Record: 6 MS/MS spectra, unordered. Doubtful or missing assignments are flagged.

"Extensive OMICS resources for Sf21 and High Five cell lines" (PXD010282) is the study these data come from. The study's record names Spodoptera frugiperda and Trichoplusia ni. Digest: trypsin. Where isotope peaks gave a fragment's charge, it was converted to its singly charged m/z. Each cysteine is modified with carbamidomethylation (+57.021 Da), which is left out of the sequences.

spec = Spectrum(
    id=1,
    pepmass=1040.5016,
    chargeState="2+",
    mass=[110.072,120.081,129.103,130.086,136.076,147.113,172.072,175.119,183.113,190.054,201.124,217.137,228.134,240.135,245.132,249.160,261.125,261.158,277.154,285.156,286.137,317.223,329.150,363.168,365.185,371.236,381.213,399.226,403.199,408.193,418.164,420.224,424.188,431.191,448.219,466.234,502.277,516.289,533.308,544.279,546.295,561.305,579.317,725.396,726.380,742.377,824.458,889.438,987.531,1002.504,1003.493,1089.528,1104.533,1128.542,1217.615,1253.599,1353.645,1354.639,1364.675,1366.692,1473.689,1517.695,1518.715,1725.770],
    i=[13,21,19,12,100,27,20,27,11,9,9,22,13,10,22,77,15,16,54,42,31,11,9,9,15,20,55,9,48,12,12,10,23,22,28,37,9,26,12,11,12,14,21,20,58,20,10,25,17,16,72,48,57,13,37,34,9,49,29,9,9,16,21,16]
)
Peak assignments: y(1) = 147.11 | y(3) = 365.19 | y(4) = 466.23 | y(5) = 579.32 | y(6) = 742.38 | y(8) = 1002.50 | y(9) = 1089.53 | y(11) = 1353.65 | b(2) = 277.15 | b(4) = 448.22 | b(5) = 561.31 | y(1)-H2O = 129.10 | y(1)-NH3 = 130.09 | y(2)-NH3 = 261.13 | b(4)-NH3 = 431.19 | b(5)-NH3 = 544.28 | a(2) = 249.16 | a(4) = 420.22 | a(5) = 533.31 | IGN internal = 285.16 | PYY internal = 424.19 | imm Y = 136.08 | y(11) 13C = 1354.64
ID: YIGNLYTYSPYYITSMK isolated at M+3 (confidence 90%)

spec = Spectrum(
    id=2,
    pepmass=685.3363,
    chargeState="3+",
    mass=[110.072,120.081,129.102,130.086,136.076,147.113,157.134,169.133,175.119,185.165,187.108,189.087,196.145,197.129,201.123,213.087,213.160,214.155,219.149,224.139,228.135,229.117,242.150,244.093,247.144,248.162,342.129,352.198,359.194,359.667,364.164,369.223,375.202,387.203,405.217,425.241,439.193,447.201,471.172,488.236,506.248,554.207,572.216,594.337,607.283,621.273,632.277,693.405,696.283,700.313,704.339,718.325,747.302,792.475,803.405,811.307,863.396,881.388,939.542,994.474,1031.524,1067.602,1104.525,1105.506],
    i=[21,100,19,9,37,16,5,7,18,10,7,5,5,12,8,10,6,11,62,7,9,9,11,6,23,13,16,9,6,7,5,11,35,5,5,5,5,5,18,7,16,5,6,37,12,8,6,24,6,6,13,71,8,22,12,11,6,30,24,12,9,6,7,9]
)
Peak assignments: y(1) = 147.11 | y(3) = 364.16 | y(6) = 696.28 | b(6) = 607.28 | b(7) = 704.34 | b(8) = 803.41 | b(10) = 1031.52 | y(1)-H2O = 129.10 | y(1)-NH3 = 130.09 | y(4)-CH4SO = 447.20 | imm H = 110.07
ID: APHTAEPVIDVINGQM(+15.99)GCK isolated at M+1 (confidence 45%); APHTAEPVIDVIN(+0.98)GQM(+15.99)GCK (confidence 25%); none of these (confidence 30%)
The 1 Da shift has two readings: isotope or deamidation.

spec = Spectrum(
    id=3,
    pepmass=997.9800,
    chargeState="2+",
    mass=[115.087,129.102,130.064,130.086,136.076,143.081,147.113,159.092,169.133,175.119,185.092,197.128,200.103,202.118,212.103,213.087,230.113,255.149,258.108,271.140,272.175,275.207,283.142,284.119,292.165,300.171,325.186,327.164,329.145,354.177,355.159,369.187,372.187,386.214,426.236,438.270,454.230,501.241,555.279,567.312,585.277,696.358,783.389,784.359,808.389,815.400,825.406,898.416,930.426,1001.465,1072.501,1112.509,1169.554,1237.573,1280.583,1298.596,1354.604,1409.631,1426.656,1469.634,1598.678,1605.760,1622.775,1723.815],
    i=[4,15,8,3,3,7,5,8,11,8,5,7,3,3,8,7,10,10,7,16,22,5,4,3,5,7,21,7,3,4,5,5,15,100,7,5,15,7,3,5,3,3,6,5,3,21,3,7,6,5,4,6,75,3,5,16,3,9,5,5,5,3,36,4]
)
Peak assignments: y(1) = 175.12 | y(3) = 386.21 | y(4) = 501.24 | y(7) = 815.40 | y(8) = 930.43 | y(9) = 1001.47 | y(10) = 1072.50 | y(11) = 1169.55 | y(11)(2+) = 585.28 | y(12) = 1298.60 | y(13) = 1426.66 | y(15) = 1622.78 | y(16) = 1723.82 | b(2) = 143.08 | b(3) = 271.14 | b(4) = 372.19 | b(8) = 825.41 | y(3)-NH3 = 369.19 | y(12)-H2O = 1280.58 | y(13)-NH3 = 1409.63 | y(15)-NH3 = 1605.76 | b(4)-H2O = 354.18 | b(4)-NH3 = 355.16 | b(8)-NH3 = 808.39 | a(2) = 115.09 | PV-CO internal = 169.13 | DP-CO internal = 185.09 | PV internal = 197.13 | AQ internal = 200.10 | QT-CO internal = 202.12 | PN internal = 212.10 | DP internal = 213.09 | QT internal = 230.11 | QE internal = 258.11 | PVQ internal = 325.19 | QTP internal = 327.16 | QTPV internal = 426.24 | PVQE internal = 454.23
ID: AAQTPVQEPAADSNIDPNR isolated at M+1 (confidence 99%)
Organism: Spodoptera frugiperda

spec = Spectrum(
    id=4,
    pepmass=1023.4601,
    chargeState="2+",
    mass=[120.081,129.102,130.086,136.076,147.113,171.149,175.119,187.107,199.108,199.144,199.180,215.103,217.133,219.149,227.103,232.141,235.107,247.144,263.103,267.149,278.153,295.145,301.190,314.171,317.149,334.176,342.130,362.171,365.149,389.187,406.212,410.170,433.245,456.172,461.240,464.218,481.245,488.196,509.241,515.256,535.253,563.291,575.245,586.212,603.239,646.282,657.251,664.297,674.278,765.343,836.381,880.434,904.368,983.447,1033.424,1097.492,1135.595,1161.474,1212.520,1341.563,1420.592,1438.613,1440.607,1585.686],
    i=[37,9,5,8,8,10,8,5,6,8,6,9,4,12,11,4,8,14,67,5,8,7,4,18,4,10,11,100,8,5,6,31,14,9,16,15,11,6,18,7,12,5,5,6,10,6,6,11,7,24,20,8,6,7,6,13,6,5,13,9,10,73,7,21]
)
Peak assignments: y(1) = 147.11 | y(2) = 278.15 | y(3) = 406.21 | y(4) = 535.25 | y(5) = 664.30 | y(6) = 765.34 | y(7) = 836.38 | y(8) = 983.45 | y(9) = 1097.49 | y(10) = 1212.52 | y(11) = 1341.56 | y(12) = 1438.61 | y(13) = 1585.69 | b(2) = 263.10 | b(3) = 362.17 | b(4) = 461.24 | y(1)-H2O = 129.10 | y(1)-NH3 = 130.09 | y(3)-NH3 = 389.19 | y(5)-H2O = 646.28 | y(12)-H2O = 1420.59 | a(2) = 235.11 | a(3) = 334.18 | a(4) = 433.25 | VV-CO internal = 171.15 | DV-CO internal = 187.11 | PE-CO internal = 199.11 | VV internal = 199.14 | DV internal = 215.10 | VF-CO internal = 219.15 | PE internal = 227.10 | VF internal = 247.14 | DVV internal = 314.17 | PEN(+0.98) internal = 342.13 | PEN(+0.98)N internal = 456.17 | TEEQ internal = 488.20 | PEN(+0.98)NF internal = 603.24 | PEN(+0.98)NFA internal = 674.28 | imm F = 120.08
ID: FDVVFPEN(+0.98)NFATEEQMK (confidence 95%)
Organism: Spodoptera frugiperda

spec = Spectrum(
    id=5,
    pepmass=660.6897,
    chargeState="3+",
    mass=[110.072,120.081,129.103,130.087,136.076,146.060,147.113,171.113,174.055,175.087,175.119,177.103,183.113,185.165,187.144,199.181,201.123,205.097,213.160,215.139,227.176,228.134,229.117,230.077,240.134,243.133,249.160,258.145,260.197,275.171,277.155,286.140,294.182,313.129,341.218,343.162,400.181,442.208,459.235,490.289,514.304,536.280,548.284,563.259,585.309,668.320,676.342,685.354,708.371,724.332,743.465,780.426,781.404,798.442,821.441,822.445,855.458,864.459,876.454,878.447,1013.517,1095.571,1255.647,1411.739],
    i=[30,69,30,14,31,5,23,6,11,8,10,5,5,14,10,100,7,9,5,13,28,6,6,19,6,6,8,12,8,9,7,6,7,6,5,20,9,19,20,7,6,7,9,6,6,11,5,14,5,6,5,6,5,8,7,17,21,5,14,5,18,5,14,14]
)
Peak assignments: y(1) = 147.11 | y(2) = 275.17 | y(4) = 548.28 | y(7) = 876.45 | y(8) = 1013.52 | y(10) = 1255.65 | y(12) = 1411.74 | b(2) = 227.18 | b(3) = 341.22 | y(1)-H2O = 129.10 | y(1)-NH3 = 130.09 | y(2)-NH3 = 258.15 | y(3)-H2O = 459.24 | a(2) = 199.18 | DLG internal = 286.14 | LND internal = 343.16 | NDLG internal = 400.18 | imm H = 110.07
ID: LLNDLGVLEHSQLAW(+15.99)QK (confidence 75%); none of these (confidence 25%)

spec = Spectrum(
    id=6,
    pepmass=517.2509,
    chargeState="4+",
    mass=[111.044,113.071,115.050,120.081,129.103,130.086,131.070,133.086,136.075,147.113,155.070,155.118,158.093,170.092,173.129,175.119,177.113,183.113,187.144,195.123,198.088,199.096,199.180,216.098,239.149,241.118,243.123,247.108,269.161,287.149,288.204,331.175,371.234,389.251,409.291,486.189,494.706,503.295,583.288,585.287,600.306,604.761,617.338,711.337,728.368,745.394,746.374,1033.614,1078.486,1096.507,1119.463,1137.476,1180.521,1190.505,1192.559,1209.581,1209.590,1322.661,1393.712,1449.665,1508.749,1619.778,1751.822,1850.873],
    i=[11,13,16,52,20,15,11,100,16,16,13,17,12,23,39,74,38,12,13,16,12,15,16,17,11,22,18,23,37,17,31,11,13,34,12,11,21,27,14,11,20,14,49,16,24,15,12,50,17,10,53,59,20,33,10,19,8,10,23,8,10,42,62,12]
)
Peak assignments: y(1) = 175.12 | y(2) = 288.20 | y(3) = 389.25 | y(4) = 503.30 | y(5) = 617.34 | y(6) = 745.39 | y(9) = 1096.51 | y(10) = 1209.59 | y(12) = 1393.71 | y(13) = 1508.75 | y(15) = 1751.82 | b(2) = 115.05 | b(3) = 216.10 | b(11) = 1137.48 | b(14) = 1449.67 | y(1)-NH3 = 158.09 | y(5)-NH3 = 600.31 | y(6)-NH3 = 728.37 | y(9)-H2O = 1078.49 | y(10)-NH3 = 1192.56 | y(14)-NH3 = 1619.78 | b(3)-H2O = 198.09 | b(11)-H2O = 1119.46 | b(12)-H2O = 1190.51
ID: GGTVDQDALIEALQNNTIR with a calcium ion in place of two protons (+37.947 Da) (unlocalised) (confidence 90%)